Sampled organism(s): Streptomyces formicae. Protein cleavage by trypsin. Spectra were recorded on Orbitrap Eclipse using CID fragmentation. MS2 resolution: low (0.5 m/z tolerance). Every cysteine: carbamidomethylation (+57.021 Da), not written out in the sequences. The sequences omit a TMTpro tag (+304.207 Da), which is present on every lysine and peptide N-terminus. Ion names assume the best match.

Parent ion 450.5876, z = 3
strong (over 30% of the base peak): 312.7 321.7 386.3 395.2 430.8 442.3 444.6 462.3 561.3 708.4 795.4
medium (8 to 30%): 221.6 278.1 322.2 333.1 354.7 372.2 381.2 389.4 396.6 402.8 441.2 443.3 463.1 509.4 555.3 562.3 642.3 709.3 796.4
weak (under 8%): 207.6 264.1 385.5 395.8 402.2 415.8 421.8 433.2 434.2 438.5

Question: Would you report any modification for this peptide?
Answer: None to report.

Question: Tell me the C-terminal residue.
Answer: Arginine (R)

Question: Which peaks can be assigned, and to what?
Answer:
333.1	y_3 +TGR
462.3	y_4 +E
561.3	y_5 +V
708.4	y_6 +F
354.7	y_6^2
795.4	y_7 +S
442.3	b_1 +H
221.6	b_1^2
555.3	b_2 +I
278.1	b_2^2
642.3	b_3 +S
321.7	b_3^2
395.2	b_4^2 +F
509.4	b_6^2 +VE
389.4	y_7-18^2
386.3	b_4-18^2
443.3	b_1 13C
463.1	y_4 13C
562.3	y_5 13C
709.3	y_6 13C
796.4	y_7 13C

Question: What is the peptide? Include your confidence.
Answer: HISFVETGR
Reliability: 0.99

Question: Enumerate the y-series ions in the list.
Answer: y3, y4, y5, y6 and y7.